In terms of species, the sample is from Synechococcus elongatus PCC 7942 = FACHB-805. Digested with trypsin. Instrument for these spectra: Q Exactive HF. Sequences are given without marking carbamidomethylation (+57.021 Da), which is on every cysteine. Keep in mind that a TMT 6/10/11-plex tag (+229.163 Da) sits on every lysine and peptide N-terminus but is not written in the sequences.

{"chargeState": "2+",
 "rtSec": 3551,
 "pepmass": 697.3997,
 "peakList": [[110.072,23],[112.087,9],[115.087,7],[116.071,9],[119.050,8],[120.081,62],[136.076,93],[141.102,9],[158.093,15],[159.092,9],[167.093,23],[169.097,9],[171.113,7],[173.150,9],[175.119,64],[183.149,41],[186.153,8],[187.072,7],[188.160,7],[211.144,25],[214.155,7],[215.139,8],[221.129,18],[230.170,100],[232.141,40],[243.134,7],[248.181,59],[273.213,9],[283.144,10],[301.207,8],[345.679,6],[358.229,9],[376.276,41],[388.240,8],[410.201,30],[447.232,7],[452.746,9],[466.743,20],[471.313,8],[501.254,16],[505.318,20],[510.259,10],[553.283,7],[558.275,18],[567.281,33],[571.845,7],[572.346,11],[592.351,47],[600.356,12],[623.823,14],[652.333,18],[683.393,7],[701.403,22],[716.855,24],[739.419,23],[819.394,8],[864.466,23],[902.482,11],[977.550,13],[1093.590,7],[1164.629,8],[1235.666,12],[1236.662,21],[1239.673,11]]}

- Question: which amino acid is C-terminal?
  Arginine (R).

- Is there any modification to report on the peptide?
  No, none to report.

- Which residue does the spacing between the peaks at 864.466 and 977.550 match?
  The distance between the peaks is 113.084, which fits the residue mass of leucine or isoleucine (L/I), 113.084.

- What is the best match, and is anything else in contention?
  AGIETYLIER
Chance of being right: 99%

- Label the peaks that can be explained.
  whole tag	230.170
imm Y	136.076
y1	175.119
b6	864.466
b5	701.403
y1-NH3	158.093
b7	977.550
b4	600.356
b2	358.229
imm R-NH3	112.087
a1	273.213
b1	301.207
b3	471.313
b5-H2O	683.393
y9	1093.590